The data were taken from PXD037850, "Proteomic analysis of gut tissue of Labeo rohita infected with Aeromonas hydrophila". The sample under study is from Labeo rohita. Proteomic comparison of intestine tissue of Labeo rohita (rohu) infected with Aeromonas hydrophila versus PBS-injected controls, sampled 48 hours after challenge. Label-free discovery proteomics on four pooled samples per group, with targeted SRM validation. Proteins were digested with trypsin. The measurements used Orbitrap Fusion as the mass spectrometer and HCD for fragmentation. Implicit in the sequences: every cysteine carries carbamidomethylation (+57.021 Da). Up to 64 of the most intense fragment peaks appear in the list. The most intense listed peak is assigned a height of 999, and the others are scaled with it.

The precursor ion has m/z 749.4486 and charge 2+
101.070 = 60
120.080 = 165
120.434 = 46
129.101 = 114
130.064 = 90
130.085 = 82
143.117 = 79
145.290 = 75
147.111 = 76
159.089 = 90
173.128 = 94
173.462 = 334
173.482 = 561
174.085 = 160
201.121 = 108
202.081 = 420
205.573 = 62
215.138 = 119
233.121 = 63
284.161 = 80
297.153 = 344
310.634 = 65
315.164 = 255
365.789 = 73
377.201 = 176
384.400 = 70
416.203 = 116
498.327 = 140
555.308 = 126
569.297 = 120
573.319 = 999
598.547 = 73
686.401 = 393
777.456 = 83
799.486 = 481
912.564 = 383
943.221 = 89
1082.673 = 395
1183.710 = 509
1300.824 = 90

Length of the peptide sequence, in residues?
14 residues long.

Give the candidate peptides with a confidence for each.
NSITGLLLLPVTEK - 99%

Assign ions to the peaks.
129.101 is y1-H2O | 130.085 is y1-NH3 | 147.111 is y1 | 173.128 is SI-CO internal | 174.085 is a2 | 201.121 is SI internal | 202.081 is b2 | 215.138 is IT internal | 297.153 is b3-H2O | 315.164 is b3 | 377.201 is y3 | 555.308 is y5-H2O | 573.319 is y5 | 686.401 is y6 | 799.486 is y7 | 912.564 is y8 | 1082.673 is y10 | 1183.710 is y11

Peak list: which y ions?
y1, y3, y5, y6, y7, y8, y10 and y11.